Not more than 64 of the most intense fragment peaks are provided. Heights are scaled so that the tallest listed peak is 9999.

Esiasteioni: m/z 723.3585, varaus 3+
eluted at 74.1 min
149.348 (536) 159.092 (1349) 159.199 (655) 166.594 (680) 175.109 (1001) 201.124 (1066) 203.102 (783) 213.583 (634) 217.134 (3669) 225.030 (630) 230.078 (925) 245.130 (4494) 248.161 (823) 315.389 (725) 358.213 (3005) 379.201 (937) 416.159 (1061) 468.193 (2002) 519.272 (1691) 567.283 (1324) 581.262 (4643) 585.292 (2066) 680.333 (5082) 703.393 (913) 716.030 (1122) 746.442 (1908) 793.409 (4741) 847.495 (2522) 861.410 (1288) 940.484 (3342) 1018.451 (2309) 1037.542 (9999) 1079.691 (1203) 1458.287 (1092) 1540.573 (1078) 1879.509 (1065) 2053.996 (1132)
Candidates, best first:
  TTEGTLWNDLPFLVSDMTK, 99%
Formula: C97H150N22O32S; Theoretical neutral mass: 2167.0507 Da; Precursor mass error: +1.4 ppm; Backbone bonds with an ion: 9 of 18; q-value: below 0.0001; Protein: Chromosome 3, complete genome (FG04746.1, I1RLF0); Protein positions: 126-144; Measured neutral mass: 2167.054 Da; Residues whose order the peaks leave open: E3-D9, S15-D16, T18-K19
Interpreted peaks: y2 at 248.161 | y3 at 379.201 | y5 at 581.262 | y6 at 680.333 | y7 at 793.409 | y8 at 940.484 | y9 at 1037.542 | y9^2 at 519.272 | b2 at 203.102 | b9 at 1018.451 | b6-H2O at 585.292 | a2 at 175.109 | int PF-CO at 217.134 | int ND at 230.078 | int PF at 245.130 | int LPF at 358.213 | int WND at 416.159 | W immonium at 159.092

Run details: Species: Fusarium graminearum. Sample details: extract: stress granule-enriched fraction. The digesting enzyme was trypsin. Acquisition was done on Q Exactive.